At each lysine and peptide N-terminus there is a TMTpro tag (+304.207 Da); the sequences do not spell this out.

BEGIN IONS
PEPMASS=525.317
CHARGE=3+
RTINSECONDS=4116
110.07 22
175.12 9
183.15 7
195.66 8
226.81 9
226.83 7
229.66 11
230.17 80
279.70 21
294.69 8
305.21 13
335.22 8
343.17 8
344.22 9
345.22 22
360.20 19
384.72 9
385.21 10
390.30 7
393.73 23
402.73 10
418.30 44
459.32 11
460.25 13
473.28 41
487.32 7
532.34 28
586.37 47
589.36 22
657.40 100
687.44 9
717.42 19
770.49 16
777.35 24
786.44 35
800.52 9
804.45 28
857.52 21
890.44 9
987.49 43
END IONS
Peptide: INGQSIAILQGR (confidence 99%)
Mods: only the fixed ones | Elemental formula: C62[13C]7H121N19[15N]2O20 | Matched intensity: 54% | Backbone bonds with an ion: 10 of 11 | From protein: Purine nucleoside phosphorylase (B9G79_00440, A0A1Z3N3T5) | Location: 69-80 | Measured neutral mass: 1572.929 Da
Peak annotations:
ion	m/z
y(1)	175.12
cleaved tag	305.21
y(3)-17	343.17
y(3)	360.20
a(1)	390.30
b(1)	418.30
y(4)	473.28
b(2)	532.34
y(5)	586.37
b(3)	589.36
y(6)	657.40
b(4)	717.42
y(7)	770.49
b(5)-18	786.44
b(5)	804.45
y(8)	857.52

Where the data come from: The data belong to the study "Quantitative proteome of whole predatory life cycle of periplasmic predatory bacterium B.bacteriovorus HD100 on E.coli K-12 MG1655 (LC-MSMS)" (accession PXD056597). The specimen is from Bdellovibrio bacteriovorus HD100. The sample: strain: HD100 and K-12 MG1655; material: cell pellet; genotype: wild type; medium: Ca/HEPES buffer. Proteins were subjected to digestion with trypsin. The experiment used Orbitrap Fusion Lumos as its mass spectrometer.